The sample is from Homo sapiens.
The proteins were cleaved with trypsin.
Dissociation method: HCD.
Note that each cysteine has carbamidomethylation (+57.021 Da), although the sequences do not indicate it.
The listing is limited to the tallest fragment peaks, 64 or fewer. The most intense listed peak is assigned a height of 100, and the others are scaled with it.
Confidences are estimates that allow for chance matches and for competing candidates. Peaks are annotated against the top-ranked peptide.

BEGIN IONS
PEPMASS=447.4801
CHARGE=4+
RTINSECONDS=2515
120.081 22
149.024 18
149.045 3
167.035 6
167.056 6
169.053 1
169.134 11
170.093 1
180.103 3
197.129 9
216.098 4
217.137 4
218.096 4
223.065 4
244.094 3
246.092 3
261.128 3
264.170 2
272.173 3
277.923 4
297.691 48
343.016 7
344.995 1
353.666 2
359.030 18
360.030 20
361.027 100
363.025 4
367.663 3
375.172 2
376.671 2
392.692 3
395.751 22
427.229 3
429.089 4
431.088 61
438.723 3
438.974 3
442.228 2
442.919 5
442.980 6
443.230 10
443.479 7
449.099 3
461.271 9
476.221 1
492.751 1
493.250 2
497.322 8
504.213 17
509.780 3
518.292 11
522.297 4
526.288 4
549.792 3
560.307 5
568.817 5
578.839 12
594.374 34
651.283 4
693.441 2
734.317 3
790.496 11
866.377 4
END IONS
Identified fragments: y2 +PR at 272.17, y4 +PK at 497.32, y5 +P at 594.37, y5^2 at 297.69, y6 +V at 693.44, y7 +P at 790.50, y7^2 at 395.75, y7^3 at 264.17, y8^2 +M at 461.27, y9^2 +N at 518.29, y10^2 +T at 568.82, b2 +LM[Oxidation] at 261.13, b3 +N at 375.17, b4 +E at 504.21, b5 +F at 651.28, b7 +TN at 866.38, y9-17^2 at 509.78, y10-17^2 at 560.31, b2-64 at 197.13, b6-18 at 734.32, a4 at 476.22, precursor-18^4 at 442.98, precursor-17^4 at 443.23, immonium F at 120.08, precursor-17^4 iso1 at 443.48
Call: LM[Oxidation]NEFTNMPVPPKPR (confidence 99%)
Modified residues: oxidation on M2; Elemental formula: C79H127N21O22S2; Error: +0.4 ppm; Organism: Homo sapiens; Precursor neutral mass: 1785.891 Da; Stretches of unproven order: L1-M2, P12-K13, P14-R15